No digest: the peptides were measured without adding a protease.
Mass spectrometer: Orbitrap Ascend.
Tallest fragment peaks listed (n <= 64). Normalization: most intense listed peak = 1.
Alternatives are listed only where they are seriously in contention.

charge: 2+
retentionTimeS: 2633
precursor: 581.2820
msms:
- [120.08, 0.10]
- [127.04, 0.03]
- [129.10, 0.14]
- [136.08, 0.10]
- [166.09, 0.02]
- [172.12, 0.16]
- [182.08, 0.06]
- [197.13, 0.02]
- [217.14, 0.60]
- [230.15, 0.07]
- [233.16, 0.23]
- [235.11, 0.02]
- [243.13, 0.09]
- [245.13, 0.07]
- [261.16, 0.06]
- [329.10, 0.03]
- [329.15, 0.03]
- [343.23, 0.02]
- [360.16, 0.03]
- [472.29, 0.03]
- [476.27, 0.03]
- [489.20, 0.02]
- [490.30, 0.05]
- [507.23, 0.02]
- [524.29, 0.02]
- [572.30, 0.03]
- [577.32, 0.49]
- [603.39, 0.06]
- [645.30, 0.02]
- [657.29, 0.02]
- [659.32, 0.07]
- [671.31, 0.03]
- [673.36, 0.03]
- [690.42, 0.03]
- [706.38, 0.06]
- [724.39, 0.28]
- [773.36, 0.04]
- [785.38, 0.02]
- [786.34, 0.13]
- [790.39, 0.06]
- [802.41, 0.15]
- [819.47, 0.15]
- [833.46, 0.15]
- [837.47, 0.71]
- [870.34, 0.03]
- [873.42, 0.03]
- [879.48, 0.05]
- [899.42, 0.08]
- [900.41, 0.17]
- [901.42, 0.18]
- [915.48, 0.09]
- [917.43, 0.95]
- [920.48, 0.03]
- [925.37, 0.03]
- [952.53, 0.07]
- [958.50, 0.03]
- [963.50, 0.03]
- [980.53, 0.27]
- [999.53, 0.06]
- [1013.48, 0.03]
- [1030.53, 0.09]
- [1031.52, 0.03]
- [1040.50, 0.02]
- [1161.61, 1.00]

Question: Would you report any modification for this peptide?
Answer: No, there is none to report.

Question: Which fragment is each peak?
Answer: {"a2": 217.14, "y2-18": 243.13, "b2": 245.13, "b3": 360.16, "b4": 489.20, "b8-17^2": 507.23, "b5": 645.30, "y5": 673.36, "b6": 773.36, "y6-17": 785.38, "y6": 802.41, "a7": 873.42, "y7-18": 899.42, "y7-17": 900.41, "b7": 901.42, "y7": 917.43, "y8-17": 1013.48}

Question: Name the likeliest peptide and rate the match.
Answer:
1) MIDERQQEL: 99%

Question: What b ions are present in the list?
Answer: b2, b3, b4, b5, b6 and b7.

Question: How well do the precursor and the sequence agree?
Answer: The m/z calculates to 581.2821, so the error is -0.1 ppm.